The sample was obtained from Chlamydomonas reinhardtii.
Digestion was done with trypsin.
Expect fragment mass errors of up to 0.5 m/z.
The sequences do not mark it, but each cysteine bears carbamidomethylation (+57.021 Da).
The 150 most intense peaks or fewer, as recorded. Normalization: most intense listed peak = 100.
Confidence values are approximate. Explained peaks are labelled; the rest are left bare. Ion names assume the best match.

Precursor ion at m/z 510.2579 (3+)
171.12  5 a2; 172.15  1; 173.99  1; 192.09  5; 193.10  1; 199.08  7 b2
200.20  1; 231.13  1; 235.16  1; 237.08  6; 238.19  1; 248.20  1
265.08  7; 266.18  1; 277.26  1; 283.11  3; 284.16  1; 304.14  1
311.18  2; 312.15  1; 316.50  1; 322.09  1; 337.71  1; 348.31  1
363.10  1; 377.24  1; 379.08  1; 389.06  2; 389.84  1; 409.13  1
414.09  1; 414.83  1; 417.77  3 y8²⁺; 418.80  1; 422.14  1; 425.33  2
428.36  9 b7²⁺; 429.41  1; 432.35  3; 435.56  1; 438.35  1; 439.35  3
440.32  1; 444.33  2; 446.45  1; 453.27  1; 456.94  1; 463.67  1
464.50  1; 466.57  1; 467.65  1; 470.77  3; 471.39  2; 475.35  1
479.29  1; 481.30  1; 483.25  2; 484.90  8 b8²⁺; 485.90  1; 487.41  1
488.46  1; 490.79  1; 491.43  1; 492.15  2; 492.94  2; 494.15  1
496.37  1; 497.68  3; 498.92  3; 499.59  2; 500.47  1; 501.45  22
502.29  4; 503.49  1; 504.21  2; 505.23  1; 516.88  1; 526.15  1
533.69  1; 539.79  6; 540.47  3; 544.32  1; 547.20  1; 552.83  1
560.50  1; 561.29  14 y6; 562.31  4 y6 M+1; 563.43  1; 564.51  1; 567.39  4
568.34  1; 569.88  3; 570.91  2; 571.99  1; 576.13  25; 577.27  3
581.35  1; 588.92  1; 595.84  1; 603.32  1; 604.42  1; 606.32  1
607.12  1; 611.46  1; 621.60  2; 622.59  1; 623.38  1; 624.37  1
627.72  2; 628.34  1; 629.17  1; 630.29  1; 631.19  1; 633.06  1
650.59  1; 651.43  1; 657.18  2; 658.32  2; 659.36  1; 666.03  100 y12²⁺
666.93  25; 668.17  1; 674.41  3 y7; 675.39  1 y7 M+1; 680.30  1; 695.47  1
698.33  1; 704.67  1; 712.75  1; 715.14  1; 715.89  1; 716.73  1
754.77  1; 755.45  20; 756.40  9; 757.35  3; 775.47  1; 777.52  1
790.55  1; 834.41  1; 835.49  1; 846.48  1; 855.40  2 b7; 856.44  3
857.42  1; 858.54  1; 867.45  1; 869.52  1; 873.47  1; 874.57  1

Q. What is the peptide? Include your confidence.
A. VVPHVYCIGDANGK - 0.99

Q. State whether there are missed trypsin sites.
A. No, none.

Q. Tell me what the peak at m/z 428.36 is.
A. That peak, m/z 428.36, is b7²⁺: the first 7 residues (VVPHVYC), charge 2+.

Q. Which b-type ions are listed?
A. b2, b7 and b8.